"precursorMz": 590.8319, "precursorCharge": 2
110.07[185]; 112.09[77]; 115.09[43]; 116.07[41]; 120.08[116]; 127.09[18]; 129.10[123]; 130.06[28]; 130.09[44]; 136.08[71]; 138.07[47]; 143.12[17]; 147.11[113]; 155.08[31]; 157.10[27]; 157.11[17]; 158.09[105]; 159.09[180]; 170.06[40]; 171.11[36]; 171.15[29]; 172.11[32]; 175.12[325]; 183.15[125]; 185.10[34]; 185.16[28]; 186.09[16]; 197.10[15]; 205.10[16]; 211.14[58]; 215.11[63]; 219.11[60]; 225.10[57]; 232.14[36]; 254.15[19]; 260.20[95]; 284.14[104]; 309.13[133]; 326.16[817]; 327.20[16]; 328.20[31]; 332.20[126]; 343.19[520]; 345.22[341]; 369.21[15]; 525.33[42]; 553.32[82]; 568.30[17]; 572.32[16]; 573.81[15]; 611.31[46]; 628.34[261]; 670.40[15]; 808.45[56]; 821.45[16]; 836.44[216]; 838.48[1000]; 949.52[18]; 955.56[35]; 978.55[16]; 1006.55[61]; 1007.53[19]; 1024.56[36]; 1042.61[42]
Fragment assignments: no ion series assigned
Call: no confident match

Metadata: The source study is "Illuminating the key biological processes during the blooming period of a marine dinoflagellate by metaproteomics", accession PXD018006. Species: Prorocentrum donghaiense. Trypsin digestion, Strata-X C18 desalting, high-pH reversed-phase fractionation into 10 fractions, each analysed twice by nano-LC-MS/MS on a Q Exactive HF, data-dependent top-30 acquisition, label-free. The sample: material: cells (field phytoplankton); setting: coastal sea, dinoflagellate bloom area; extract: tryptic peptides, high-pH reversed-phase fraction. The proteins were cleaved with trypsin. Precursors were fragmented using HCD; instrument: Q Exactive HF.